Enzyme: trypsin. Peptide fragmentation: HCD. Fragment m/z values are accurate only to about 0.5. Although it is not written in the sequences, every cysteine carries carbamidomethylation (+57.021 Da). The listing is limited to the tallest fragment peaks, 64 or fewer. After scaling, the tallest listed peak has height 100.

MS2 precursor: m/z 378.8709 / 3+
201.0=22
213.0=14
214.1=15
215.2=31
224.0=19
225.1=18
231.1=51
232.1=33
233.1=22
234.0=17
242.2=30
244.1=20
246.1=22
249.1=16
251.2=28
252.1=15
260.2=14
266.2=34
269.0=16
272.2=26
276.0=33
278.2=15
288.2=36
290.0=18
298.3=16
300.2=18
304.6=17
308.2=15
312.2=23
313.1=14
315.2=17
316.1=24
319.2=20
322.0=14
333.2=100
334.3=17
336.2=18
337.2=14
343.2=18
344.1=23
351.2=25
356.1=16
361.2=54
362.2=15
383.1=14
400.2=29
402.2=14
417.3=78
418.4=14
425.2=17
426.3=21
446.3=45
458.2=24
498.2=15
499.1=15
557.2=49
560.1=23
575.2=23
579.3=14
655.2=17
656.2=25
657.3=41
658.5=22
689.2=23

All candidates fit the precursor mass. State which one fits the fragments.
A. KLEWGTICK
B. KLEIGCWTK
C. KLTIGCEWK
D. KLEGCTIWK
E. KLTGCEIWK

E: KLTGCEIWK. Number of matched b and y ions: 4 for A, 3 for B, 4 for C, 6 for D and 11 for E.

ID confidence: confident, 98%
Explained peaks: 333.2: y2, 446.3: y3, 575.2: y4, 288.2: y4++, 242.2: b2, 343.2: b3, 400.2: b4, 560.1: b5, 689.2: b6, 315.2: a3 or y2-H2O